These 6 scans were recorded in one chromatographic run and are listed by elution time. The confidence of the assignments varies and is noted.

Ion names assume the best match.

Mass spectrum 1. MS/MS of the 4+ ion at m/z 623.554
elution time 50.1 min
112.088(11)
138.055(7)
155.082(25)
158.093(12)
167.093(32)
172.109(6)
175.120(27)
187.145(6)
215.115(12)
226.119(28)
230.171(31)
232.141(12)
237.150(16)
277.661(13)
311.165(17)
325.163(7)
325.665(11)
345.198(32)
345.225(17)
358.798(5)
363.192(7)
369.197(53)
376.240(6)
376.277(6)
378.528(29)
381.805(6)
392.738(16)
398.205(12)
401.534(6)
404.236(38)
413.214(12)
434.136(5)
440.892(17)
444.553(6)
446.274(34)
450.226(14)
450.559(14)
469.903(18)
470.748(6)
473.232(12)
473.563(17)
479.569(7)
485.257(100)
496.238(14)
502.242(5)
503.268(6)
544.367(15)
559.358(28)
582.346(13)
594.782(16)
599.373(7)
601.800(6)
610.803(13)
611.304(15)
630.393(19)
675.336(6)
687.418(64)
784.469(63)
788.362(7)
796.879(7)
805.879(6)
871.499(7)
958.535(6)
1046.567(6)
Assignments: nothing assigned
ID: unassigned
Precursor neutral mass: 2490.187 Da

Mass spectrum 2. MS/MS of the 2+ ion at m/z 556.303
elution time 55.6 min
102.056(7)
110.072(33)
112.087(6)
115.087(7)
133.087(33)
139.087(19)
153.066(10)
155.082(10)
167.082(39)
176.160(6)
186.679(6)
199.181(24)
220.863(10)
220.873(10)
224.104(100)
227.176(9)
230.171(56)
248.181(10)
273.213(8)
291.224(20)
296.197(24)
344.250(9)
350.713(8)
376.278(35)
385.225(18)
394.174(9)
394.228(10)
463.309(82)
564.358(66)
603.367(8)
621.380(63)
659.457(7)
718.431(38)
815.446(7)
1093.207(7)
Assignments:
y1 376.278
y2 463.309
y5-18 718.431
cleaved tag 230.171
ID: [+42.0106]-FWSSVSK[+229.1629]
Reliability: 0.30
Precursor neutral mass: 1110.591 Da

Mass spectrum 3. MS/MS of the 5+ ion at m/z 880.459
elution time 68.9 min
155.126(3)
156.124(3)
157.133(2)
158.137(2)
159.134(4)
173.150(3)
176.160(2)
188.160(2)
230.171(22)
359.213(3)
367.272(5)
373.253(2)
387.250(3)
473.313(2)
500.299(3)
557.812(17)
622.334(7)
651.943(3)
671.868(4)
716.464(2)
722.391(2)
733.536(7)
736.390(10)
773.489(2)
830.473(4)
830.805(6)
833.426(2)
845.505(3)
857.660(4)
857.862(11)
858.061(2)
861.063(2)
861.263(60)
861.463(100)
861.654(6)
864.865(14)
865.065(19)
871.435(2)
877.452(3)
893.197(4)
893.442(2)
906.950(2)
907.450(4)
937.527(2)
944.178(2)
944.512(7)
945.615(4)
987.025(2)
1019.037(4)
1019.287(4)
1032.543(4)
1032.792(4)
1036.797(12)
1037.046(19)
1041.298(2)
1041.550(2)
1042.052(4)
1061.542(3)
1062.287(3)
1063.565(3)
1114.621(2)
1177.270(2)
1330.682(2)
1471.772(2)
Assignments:
y2 733.536
y2^2+ 367.272
b12 1471.772
b12^2+ 736.390
cleaved tag 230.171
ID: [+229.1629]-DARQAEGVLSSQEYVLS[+79.9663]HTEM[+15.9949]PGTLQAADAAIK[+229.1629]K[+229.1629]
Reliability: 0.10
Alternative assignments: [+229.1629]-DARQAEGVLSSQEYVLSHT[+79.9663]EM[+15.9949]PGTLQAADAAIK[+229.1629]K[+229.1629] - 0.05; [+229.1629]-DARQAEGVLSSQEYVLSHTEM[+15.9949]PGT[+79.9663]LQAADAAIK[+229.1629]K[+229.1629] - 0.05
Precursor neutral mass: 4397.259 Da

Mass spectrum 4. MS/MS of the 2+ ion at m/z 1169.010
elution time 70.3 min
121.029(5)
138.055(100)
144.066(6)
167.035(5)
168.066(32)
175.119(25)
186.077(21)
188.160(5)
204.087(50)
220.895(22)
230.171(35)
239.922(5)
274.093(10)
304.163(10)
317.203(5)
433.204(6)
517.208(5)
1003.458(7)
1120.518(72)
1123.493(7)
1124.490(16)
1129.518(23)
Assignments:
y1 175.119
y2 304.163
y3 433.204
y9 1123.493
b1 317.203
b8-98 1003.458
cleaved tag 230.171
ID: [+229.1629]-SS[+79.9663]GQESESIPEYTAEEER
Reliability: 0.35
Alternative assignments: [+229.1629]-SSGQESES[+79.9663]IPEYTAEEER - 0.25; [+229.1629]-SSGQES[+79.9663]ESIPEYTAEEER - 0.20
Protein match: Protein prune homolog 2 (Prune2, Q52KR3)
Residues: 2843-2860
Organism: Mus musculus
Precursor neutral mass: 2336.005 Da

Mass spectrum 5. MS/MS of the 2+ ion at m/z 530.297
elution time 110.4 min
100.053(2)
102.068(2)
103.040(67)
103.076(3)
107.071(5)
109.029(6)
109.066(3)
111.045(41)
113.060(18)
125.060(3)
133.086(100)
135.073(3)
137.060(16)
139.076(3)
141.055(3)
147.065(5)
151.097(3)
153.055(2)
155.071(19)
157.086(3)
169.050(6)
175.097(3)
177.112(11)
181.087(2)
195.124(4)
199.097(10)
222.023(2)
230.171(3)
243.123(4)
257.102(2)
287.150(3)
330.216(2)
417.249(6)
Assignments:
y3 417.249
cleaved tag 230.171
ID: [+229.1629]-MGAPGELR
Reliability: 0.35
Precursor neutral mass: 1058.579 Da

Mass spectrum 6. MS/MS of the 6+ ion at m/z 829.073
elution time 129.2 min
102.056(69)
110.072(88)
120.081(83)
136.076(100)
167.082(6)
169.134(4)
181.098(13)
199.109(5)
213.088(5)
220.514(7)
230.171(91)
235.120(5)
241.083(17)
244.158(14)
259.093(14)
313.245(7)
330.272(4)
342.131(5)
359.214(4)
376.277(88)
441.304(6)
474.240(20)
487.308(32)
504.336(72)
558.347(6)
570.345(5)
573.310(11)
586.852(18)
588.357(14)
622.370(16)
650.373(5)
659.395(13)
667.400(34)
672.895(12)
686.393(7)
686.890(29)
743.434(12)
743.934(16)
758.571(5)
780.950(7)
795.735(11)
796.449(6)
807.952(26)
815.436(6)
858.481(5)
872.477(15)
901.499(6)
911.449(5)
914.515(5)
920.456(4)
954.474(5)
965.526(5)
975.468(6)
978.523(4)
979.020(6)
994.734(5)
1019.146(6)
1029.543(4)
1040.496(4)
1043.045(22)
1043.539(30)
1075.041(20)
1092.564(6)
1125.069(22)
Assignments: nothing assigned
ID: unknown
Precursor neutral mass: 4968.394 Da

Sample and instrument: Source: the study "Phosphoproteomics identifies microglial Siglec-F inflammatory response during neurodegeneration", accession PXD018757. In terms of species, the sample is from Mus musculus. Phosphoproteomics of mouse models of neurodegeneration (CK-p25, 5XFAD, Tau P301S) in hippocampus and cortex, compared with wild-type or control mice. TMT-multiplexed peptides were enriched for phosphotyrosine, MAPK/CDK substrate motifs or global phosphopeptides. Experimental condition: method: TMT labelled, phosphopeptide enrichment, LC-MS/MS. The protease used was trypsin. Spectra were acquired by HCD fragmentation.